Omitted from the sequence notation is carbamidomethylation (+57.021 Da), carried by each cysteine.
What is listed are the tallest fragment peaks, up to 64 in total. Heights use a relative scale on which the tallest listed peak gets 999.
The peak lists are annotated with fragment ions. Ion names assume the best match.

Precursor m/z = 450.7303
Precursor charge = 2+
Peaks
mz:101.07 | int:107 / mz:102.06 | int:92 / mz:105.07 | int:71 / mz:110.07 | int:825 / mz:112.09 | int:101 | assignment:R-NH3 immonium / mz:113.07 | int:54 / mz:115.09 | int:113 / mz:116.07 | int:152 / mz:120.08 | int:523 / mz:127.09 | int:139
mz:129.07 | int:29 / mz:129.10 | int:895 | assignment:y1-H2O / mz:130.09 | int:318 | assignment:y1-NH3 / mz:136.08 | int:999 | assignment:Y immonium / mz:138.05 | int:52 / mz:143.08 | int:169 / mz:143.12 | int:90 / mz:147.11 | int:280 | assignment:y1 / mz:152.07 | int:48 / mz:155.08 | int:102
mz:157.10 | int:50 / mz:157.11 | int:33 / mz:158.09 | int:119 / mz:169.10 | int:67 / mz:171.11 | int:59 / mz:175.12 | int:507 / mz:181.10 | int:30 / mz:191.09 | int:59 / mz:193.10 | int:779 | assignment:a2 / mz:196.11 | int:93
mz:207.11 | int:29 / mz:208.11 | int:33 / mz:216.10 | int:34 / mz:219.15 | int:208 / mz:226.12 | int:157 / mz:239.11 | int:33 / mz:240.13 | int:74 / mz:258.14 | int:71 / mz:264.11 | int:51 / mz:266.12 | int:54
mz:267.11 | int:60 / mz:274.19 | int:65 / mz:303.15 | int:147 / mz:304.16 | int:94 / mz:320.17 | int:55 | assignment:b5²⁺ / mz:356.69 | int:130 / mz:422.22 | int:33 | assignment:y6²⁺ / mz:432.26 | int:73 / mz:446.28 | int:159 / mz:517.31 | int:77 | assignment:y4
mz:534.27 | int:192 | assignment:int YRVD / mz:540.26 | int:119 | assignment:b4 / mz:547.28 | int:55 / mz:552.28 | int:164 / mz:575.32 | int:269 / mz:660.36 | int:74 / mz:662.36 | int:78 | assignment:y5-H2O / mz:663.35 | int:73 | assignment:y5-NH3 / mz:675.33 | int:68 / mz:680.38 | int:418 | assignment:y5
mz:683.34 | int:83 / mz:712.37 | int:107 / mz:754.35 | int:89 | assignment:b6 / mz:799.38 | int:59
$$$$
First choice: GYYRVDK
Confidence in the match: secure
PTMs: none
Bond coverage: 6 of 6
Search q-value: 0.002
Source protein: glutamate--tRNA ligase (NCU08894, Q1K698)
Residues: 604-610
Neutral mass: 899.446 Da

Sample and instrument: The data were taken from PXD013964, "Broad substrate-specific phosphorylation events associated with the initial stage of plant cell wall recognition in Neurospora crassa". Sampled organism(s): Neurospora crassa. Experimental condition: strain: FGSC 2489; genotype: wild type; medium: Vogel's salts, pre-grown on 2% sucrose; treatment: cellobiose; dose: 0.5%; time: 2 minute. Cleavage enzyme: trypsin. The spectra were recorded on Q Exactive.